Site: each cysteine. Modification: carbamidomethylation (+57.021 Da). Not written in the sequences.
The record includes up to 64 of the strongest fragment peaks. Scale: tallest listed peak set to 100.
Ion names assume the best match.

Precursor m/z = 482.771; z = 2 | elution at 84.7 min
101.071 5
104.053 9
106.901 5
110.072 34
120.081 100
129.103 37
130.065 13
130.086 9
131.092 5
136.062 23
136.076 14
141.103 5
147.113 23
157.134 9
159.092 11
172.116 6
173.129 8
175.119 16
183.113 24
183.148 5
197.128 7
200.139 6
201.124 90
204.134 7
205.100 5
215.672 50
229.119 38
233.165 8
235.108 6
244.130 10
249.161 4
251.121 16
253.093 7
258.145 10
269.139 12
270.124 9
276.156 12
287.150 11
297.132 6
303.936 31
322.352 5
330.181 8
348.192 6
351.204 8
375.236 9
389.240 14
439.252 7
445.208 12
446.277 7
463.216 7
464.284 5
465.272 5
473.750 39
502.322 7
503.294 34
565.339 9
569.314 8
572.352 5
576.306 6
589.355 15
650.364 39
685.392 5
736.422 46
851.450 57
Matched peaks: 147.11 = y1 +K, 276.16 = y2 +E, 389.24 = y3 +I, 502.32 = y4 +L, 589.36 = y5 +S, 736.42 = y6 +F, 851.45 = y7 +D, 229.12 = b2 +ID, 463.22 = b4 +FS, 576.31 = b5 +L, 129.10 = y1-H2O, 130.09 = y1-NH3, 258.15 = y2-H2O, 445.21 = b4-H2O, 201.12 = a2, 348.19 = a3, 235.11 = int. FS, 120.08 = Imm-F
Rank 1: IDFSLIEK [99%]
Calculated monoisotopic mass: 963.5277 Da; Matched intensity: 46%; Bonds covered: 7 of 7; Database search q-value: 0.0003; Precursor neutral mass: 963.527 Da; Order taken from the database: none

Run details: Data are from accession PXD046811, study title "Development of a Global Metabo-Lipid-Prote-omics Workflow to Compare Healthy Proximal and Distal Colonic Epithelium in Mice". The biological source of the sample is Mus musculus. Experimental condition: genotype: wild type; health: healthy. Proteolysis was carried out with trypsin. Instrument used: Q Exactive HF-X. Fragmentation used: HCD.